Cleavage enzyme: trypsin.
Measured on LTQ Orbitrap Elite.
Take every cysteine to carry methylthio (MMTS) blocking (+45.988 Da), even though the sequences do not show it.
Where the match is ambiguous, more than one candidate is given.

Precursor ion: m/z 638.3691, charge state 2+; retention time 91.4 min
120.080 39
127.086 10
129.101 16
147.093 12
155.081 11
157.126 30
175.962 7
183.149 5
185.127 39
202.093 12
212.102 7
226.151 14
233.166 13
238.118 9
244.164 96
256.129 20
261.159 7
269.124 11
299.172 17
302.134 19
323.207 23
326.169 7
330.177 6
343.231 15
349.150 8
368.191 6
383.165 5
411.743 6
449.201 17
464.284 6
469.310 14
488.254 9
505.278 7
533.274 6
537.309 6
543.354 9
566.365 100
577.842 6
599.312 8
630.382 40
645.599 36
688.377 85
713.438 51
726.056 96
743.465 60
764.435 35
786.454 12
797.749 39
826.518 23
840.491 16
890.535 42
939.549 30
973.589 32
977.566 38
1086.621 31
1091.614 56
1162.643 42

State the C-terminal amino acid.
It is lysine (K).

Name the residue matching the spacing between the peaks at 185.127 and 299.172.
Between the peaks lies a gap of 114.045, matching asparagine (N), for which the residue mass is 114.043.

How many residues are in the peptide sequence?
The peptide is 12 residues long.

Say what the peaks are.
m/z 244.164: y2 +PK
m/z 343.231: y3 +V
m/z 543.354: y5 +TV
m/z 630.382: y6 +S
m/z 743.465: y7 +L
m/z 890.535: y8 +F
m/z 977.566: y9 +S
m/z 1091.614: y10 +N
m/z 1162.643: y11 +A
m/z 185.127: b2 +IA
m/z 299.172: b3 +N
m/z 533.274: b5 +SF
m/z 129.101: y1-H2O
m/z 537.309: y10-H2O^2
m/z 368.191: b4-H2O
m/z 505.278: a5
m/z 349.150: int NSF
m/z 120.080: imm F

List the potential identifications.
IANSFLSTVVPK
Confidence: very high
Runners-up: none

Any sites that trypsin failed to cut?
It has none.

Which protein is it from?
Ubiquitin-like domain-containing protein (POCTA_138.1.T0160381, A0A8S1STG4, Paramecium octaurelia), residues 643 to 654; the same sequence is also encoded elsewhere (other genes: 3).

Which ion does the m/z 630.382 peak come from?
Identity of m/z 630.382: y6 - the last 6 residues (STVVPK), charge 1+.